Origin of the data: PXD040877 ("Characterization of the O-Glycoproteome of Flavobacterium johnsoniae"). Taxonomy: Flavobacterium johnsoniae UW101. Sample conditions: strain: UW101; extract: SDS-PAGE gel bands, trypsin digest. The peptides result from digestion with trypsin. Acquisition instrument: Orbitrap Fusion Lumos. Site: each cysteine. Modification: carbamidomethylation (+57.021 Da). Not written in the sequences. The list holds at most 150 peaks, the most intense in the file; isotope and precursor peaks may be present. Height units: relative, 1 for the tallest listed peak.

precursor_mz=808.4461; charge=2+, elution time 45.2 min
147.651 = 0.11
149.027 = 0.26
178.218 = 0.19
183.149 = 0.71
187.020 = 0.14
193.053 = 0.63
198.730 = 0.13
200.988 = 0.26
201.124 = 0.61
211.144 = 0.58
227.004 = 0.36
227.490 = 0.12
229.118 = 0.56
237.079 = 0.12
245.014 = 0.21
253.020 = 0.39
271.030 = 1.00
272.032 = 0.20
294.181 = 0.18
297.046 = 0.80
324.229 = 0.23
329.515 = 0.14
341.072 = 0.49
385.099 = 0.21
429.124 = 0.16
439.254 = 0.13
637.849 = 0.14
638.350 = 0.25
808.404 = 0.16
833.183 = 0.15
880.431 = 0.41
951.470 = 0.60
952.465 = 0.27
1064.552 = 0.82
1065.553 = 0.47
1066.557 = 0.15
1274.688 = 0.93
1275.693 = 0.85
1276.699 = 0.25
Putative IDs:
  DIIPIIASNTHFFK	firm, 99%
Chemical formula: C77H118N18O20
Share of listed intensity explained: 46%
Bond coverage: 7 of 13
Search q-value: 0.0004
Neutral mass: 1614.878 Da
Ions assigned:
m/z 201.12: a2
m/z 229.12: b2
m/z 294.18: y2
m/z 324.23: internal-IIP
m/z 439.25: b4
m/z 637.85: y11++
m/z 880.43: y7
m/z 951.47: y8
m/z 952.47: y8 isotope
m/z 1064.55: y9
m/z 1065.55: y9 isotope
m/z 1066.56: y9 2nd isotope
m/z 1274.69: y11
m/z 1275.69: y11 isotope
m/z 1276.70: y11 2nd isotope